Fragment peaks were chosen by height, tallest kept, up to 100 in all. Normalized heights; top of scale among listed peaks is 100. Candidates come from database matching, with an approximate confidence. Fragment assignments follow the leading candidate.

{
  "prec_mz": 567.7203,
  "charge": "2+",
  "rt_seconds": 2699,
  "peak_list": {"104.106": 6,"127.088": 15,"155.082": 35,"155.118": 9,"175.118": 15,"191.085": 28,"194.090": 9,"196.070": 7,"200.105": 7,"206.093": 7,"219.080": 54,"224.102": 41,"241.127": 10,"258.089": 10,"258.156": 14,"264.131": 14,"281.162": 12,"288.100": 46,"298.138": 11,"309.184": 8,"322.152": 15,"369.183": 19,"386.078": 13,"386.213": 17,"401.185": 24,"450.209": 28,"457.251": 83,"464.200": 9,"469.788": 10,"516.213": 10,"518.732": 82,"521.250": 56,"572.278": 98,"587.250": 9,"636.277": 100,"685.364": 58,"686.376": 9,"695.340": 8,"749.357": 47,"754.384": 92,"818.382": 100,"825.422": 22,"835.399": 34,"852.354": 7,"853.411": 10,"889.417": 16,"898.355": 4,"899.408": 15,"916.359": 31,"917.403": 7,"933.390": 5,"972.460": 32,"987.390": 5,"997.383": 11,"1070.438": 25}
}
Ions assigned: y1 = 175.118, y2 = 322.152, y3 = 450.209, y4 = 521.250, y5 = 636.277, y6 = 749.357, y7 = 916.359, y8 = 987.390, b2 = 219.080, b3 = 386.078, y2-CH4SO = 258.156, y3-CH4SO = 386.213, y4-CH4SO = 457.251, y5-CH4SO = 572.278, y6-CH4SO = 685.364, y7-H3PO4 = 818.382, y7-CH4SO = 852.354, y7-H2O = 898.355, y8-H3PO4 = 889.417, b2-CH4SO = 155.082, b3-H3PO4 = 288.100, b4-H3PO4 = 401.185, b5-H3PO4 = 516.213, b6-H3PO4 = 587.250, a2 = 191.085, prec-H3PO4++ = 518.732, internal AQ = 200.105
Interpretation: M(ox)AS(ph)IDAQM(ox)R (confidence 99%)
Modifications: oxidation on M1, phosphorylation on S3 and oxidation on M8; Molecular formula: C40H72N13O19PS2; Error: +1.2 ppm; Explained intensity: 68%; Bond coverage: 8 of 8; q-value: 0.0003; Precursor neutral mass: 1133.426 Da; Order not shown by the fragments: none

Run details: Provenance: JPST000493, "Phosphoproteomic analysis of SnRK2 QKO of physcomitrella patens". Sample conditions: organism: Physcomitrella patens. enzyme=trypsin. Which instrument? TripleTOF 5600.